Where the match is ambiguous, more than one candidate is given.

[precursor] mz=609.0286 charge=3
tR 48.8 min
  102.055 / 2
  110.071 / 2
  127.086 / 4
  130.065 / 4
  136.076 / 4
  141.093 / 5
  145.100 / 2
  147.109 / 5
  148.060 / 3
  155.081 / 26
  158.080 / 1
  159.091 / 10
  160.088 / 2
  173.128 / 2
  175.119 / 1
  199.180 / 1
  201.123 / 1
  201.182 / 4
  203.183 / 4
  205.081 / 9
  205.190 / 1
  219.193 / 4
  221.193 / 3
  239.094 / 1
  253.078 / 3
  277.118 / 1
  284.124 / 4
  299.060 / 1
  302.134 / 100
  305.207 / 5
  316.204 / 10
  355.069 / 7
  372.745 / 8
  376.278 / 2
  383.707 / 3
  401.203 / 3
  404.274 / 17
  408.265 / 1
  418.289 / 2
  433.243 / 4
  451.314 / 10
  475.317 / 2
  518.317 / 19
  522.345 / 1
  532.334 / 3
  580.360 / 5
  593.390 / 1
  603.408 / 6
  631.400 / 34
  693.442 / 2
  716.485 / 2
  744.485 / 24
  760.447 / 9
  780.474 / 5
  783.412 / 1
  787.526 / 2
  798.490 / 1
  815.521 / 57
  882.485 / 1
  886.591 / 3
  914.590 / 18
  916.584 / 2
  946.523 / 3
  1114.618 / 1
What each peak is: 451.314 [y1]; 580.360 [y2]; 693.442 [y3]; 780.474 [y4]; 404.274 [b1]; 532.334 [b3]; 631.400 [b4]; 760.447 [b5]; 946.523 [b6]; 1114.618 [b8-H2O]; 376.278 [a1]; 603.408 [a4]; 102.055 [E immonium]; 159.091 [W immonium]
Leading candidate: (itraq8)-VGAVEWVSLEK(itraq8)
Assignment confidence: 99%
Modified residues: an iTRAQ 8-plex tag on the N-terminus and an iTRAQ 8-plex tag on K11; Formula: C70[13C]14H137N19[15N]2O23; Matched intensity: 22%; Source protein: 3-hydroxybutyrate dehydrogenase (C7M84_009554, A0A423T701); Location: 154-164; Species: Penaeus vannamei; Residues the ladder does not order: G2-A3

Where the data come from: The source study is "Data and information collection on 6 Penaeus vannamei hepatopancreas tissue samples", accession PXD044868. Sample origin: Penaeus vannamei. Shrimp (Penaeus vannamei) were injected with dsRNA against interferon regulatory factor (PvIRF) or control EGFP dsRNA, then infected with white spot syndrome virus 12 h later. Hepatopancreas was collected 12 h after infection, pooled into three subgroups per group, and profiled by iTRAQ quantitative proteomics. Sample conditions: material: hepatopancreas; treatment: white spot syndrome virus infection; time: 12 h post infection. Digestion protease: trypsin. MS instrument: Q Exactive HF.